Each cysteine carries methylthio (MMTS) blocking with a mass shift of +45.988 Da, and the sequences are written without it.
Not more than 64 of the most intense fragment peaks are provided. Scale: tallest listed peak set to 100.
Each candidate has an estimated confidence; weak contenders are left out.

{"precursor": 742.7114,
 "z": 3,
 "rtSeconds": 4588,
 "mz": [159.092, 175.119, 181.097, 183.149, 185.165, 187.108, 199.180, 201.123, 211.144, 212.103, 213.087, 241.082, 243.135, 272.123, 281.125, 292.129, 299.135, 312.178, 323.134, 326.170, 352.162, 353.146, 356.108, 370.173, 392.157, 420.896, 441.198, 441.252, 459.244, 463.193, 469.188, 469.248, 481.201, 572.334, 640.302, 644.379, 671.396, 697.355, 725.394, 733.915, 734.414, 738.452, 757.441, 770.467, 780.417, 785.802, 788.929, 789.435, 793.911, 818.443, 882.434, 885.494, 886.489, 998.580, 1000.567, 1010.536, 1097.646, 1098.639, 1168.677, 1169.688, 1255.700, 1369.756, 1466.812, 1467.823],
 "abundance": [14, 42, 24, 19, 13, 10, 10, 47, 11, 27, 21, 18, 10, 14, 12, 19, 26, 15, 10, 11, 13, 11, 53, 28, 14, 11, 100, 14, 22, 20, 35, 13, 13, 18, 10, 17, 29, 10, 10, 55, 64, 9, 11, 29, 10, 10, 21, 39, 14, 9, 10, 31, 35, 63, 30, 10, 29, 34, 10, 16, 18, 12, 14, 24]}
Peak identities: a4 (441.198), y13²⁺+i (734.414), y8 (998.580), y13²⁺ (733.915), b3 (356.108), y1 (175.119), y14-NH3²⁺ (789.435), b4 (469.188), y7 (885.494), y9 (1097.646), y5 (671.396), y6 (770.467), int PNSA (370.173), int PN (212.103), int PNS (299.135), y13+i (1467.823), y3 (459.244), y14-H2O²⁺ (788.929), a2 (213.087), int YQ (292.129), b2 (241.082), y4 (572.334), y11 (1255.700), y2 (312.178), y13 (1466.812), y12 (1369.756), int PNS-H2O (281.125), y10 (1168.677), y13-NH3²⁺ (725.394)
Proposed peptides:
  (-17.03)-QEDIYQPNSAVLDVVIFHR (confidence 0.99)
Mods: cyclisation to pyroglutamate on the N-terminus; Matched intensity: 62%; Cleavages seen: 16 of 18; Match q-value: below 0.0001; From protein: Allergen Cr-PI (LOC103514781, A0A1S4EI64)

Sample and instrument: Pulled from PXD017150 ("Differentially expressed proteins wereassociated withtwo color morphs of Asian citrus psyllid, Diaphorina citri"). Sample source (organism): Diaphorina citri. Digestion enzyme: trypsin. The peptides were measured on Q Exactive.